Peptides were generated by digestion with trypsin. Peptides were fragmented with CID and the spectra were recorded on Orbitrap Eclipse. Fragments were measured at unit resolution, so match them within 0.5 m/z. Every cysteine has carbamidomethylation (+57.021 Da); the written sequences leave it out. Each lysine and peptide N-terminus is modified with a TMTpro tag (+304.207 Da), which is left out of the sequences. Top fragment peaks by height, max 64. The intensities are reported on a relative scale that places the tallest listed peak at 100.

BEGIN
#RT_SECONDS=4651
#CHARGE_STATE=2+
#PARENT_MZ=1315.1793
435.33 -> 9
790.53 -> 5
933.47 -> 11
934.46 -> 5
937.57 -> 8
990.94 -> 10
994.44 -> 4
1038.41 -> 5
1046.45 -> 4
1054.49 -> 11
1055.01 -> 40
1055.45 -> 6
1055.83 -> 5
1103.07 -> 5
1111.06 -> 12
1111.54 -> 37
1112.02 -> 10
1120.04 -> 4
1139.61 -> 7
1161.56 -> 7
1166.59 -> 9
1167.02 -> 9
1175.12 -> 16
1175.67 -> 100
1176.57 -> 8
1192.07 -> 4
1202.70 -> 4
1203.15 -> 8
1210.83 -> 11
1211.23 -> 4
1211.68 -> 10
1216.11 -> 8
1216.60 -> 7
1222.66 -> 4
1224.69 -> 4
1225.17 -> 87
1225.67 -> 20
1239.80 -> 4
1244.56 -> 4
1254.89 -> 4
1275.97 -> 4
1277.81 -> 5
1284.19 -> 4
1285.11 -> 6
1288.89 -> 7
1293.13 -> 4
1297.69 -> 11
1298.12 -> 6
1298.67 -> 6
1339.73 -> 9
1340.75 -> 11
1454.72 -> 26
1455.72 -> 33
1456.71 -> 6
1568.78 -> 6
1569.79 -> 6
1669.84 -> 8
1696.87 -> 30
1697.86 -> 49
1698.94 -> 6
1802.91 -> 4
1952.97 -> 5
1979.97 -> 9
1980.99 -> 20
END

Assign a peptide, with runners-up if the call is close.
RSEIFTTAEDNQPSVQIQVY (high, 99%)

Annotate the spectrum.
1175.67 [y10], 1055.01 [b16++], 1696.87 [b12], 1454.72 [b10], 1175.12 [b18++], 1111.06 [b17++], 933.47 [y8], 1210.83 [b8], 1339.73 [b9], 1979.97 [b15], 1176.57 [y10 13C], 937.57 [b5], 1139.61 [b7], 1569.79 [b11 13C], 1568.78 [b11], 790.53 [b4], 1952.97 [y17], 934.46 [y8 13C], 1224.69 [b19++]

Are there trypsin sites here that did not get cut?
Number missed: 1, directly after R1.

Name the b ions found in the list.
b4, b5, b7, b8, b9, b10, b11, b12, b15, b16, b17, b18 and b19.

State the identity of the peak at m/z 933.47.
The identity of the m/z 933.47 peak is y8: the last 8 residues (PSVQIQVY), charge 1+.

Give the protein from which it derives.
Chaperone protein DnaK (dnaK, A0ABY3WRG9), residues 398 to 417.